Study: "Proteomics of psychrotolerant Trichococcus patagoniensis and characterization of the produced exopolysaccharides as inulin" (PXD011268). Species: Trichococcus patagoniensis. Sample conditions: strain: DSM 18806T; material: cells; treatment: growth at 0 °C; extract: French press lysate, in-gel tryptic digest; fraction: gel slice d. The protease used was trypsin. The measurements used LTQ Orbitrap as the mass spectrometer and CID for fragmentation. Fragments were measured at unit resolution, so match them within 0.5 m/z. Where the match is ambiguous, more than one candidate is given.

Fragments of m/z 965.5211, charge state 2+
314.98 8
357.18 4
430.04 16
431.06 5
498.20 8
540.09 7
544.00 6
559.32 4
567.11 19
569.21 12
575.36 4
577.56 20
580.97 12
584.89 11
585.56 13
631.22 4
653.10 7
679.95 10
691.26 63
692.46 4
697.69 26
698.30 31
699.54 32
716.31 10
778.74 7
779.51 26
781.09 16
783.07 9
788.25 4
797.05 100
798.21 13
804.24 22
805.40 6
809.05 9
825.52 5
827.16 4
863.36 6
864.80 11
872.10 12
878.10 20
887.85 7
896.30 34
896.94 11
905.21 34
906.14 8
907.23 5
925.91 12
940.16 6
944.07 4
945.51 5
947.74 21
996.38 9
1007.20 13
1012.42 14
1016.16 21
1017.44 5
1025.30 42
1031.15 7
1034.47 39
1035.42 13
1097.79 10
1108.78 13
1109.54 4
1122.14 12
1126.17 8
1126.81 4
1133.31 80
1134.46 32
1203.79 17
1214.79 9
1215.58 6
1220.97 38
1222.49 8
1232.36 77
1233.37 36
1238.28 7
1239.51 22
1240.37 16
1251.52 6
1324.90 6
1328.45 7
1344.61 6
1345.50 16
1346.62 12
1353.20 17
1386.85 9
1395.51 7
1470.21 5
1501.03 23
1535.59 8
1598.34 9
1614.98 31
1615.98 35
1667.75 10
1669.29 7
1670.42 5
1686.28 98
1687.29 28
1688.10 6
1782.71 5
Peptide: VAEGDLIVVETLNFDAPK
Est. probability: 99%
Lower-ranked matches: none in contention
Mods: none
Theoretical neutral mass: 1929.0095 Da
Precursor mass error: +9.4 ppm
Matched intensity: 46%
Backbone bonds with an ion: 10 of 17
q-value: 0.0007
Observed mass: 1929.028 Da
Residues whose order the peaks leave open: V1-G4, D5-L6, N13-F14, A16-K18
Matched peaks:
ion	m/z
y3	314.98
y4	430.04
y6	691.26
y7	804.24
y8	905.21
y9	1034.47
y10	1133.31
y11	1232.36
y12	1345.50
b4	357.18
b6	584.89
b7	698.30
b8	797.05
b9	896.30
b10	1025.30
b12	1239.51
y9-NH3	1017.44
y12-NH3	1328.45
b6-H2O or y10^2	567.11
y4 isotope	431.06
b8 isotope	798.21
y7 isotope	805.40
y8 isotope	906.14
y9 isotope	1035.42
y10 isotope	1134.46
y11 isotope	1233.37
b12 isotope	1240.37
y12 isotope	1346.62